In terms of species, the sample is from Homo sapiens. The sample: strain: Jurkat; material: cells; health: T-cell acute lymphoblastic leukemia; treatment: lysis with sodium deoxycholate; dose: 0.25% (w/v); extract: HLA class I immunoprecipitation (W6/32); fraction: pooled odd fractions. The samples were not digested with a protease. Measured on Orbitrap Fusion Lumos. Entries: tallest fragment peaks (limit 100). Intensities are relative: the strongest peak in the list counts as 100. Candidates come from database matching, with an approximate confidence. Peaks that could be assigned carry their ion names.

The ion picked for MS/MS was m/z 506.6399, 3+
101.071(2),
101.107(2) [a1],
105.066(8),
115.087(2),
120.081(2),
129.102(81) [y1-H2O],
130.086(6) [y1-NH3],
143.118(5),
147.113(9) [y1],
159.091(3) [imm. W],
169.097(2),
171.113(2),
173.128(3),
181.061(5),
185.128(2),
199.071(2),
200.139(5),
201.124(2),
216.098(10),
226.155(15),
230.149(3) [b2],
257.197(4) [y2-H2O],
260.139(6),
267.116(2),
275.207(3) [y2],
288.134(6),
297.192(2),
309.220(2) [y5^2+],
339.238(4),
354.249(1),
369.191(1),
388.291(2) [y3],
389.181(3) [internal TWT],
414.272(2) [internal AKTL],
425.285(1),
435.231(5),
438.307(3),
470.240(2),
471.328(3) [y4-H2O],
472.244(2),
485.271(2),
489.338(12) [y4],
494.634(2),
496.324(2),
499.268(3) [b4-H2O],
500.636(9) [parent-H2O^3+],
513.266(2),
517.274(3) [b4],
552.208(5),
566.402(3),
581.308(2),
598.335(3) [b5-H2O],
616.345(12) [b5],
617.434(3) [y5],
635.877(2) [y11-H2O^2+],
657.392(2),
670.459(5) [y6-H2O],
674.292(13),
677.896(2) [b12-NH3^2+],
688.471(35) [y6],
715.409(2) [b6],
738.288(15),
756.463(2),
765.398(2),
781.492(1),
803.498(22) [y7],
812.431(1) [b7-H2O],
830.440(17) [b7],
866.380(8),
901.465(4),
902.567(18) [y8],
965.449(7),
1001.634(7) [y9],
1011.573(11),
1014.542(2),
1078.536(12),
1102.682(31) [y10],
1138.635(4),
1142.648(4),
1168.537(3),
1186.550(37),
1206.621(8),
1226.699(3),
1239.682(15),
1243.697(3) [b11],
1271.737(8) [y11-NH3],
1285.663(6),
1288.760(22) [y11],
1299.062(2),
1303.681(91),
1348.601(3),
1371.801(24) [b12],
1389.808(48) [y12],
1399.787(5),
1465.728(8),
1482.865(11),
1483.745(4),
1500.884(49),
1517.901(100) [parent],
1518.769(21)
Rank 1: KTWTVVDAKTLKK - 99%
Mods: none | Formula: C70H120N18O19 | Calculated mass: 1516.8977 Da | Error: +0.1 ppm | Bond coverage: 12 of 12 | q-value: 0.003 | Organism: Homo sapiens | Neutral mass: 1516.898 Da | Residues the ladder does not order: none